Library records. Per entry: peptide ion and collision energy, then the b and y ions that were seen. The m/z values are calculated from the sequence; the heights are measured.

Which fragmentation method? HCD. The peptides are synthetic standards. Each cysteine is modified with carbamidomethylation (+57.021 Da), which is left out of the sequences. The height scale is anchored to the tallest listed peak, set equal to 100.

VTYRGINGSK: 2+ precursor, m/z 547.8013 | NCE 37
995.53; 33 [y9]
948.49; 29 [b9]
894.48; 28 [y8]
861.46; 41 [b8]
804.44; 33 [b7]
690.39; 17 [b6]
577.31; 15 [b5]
575.31; 13 [y6]
520.29; 21 [b4]
498.27; 26 [y9^2+]
447.74; 5 [y8^2+]
405.21; 18 [y4]
364.19; 4 [b3]
291.17; 28 [y3]
234.14; 34 [y2]
201.12; 22 [b2]
147.11; 100 [y1]

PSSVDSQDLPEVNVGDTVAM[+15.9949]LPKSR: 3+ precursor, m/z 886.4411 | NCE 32
1289.69; 13 [y12]
1193.60; 27 [y22^2+]
1190.62; 63 [y11]
1155.52; 24 [b11]
1133.60; 21 [y10]
1018.57; 23 [y9]
929.42; 57 [b9]
917.52; 20 [y8]
864.95; 15 [y16^2+]
816.34; 66 [b8]
747.42; 19 [y6]
701.31; 21 [b7]
645.35; 10 [y12^2+]
600.38; 33 [y5]
595.81; 11 [y11^2+]
573.25; 8 [b6]
487.30; 100 [y4]
486.22; 55 [b5]
459.27; 21 [y8^2+]
409.73; 10 [y7^2+]
371.19; 19 [b4]
272.12; 27 [b3]
262.15; 19 [y2]
185.09; 37 [b2]
175.12; 35 [y1]

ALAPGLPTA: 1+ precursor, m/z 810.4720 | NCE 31
721.42; 1 [b8]
626.35; 6 [y7]
620.38; 1 [b7]
555.31; 47 [y6]
523.32; 17 [b6]
458.26; 1 [y5]
410.24; 18 [b5]
401.24; 6 [y4]
353.22; 1 [b4]
288.16; 100 [y3]
256.17; 5 [b3]
191.10; 5 [y2]
185.13; 6 [b2]

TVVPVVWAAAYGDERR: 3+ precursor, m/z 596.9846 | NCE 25
844.45; 1 [y15^2+]
794.92; 40 [y14^2+]
745.38; 100 [y13^2+]
696.85; 3 [y12^2+]
647.32; 5 [y11^2+]
597.79; 5 [y10^2+]
504.75; 1 [y9^2+]
496.31; 1 [b5]
460.26; 1 [y3]
331.22; 1 [y2]
300.19; 8 [b3]
230.63; 1 [y3^2+]
201.12; 28 [b2]
175.12; 1 [y1]
166.11; 1 [y2^2+]

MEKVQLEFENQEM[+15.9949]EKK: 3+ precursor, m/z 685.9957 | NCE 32
1440.67; 14 [y11]
1327.58; 18 [y10]
1198.54; 22 [y9]
1134.55; 27 [b9]
1051.47; 28 [y8]
1005.51; 23 [b8]
962.97; 26 [y15^2+]
922.43; 65 [y7]
898.45; 58 [y14^2+]
858.44; 84 [b7]
834.40; 36 [y13^2+]
808.39; 19 [y6]
784.87; 28 [y12^2+]
729.40; 39 [b6]
720.84; 24 [y11^2+]
680.33; 84 [y5]
616.31; 53 [b5]
599.77; 29 [y9^2+]
567.78; 16 [b9^2+]
551.29; 63 [y4]
488.25; 36 [b4]
461.72; 22 [y7^2+]
429.72; 21 [b7^2+]
389.19; 20 [b3]
275.21; 67 [y2]
261.09; 55 [b2]
147.11; 100 [y1]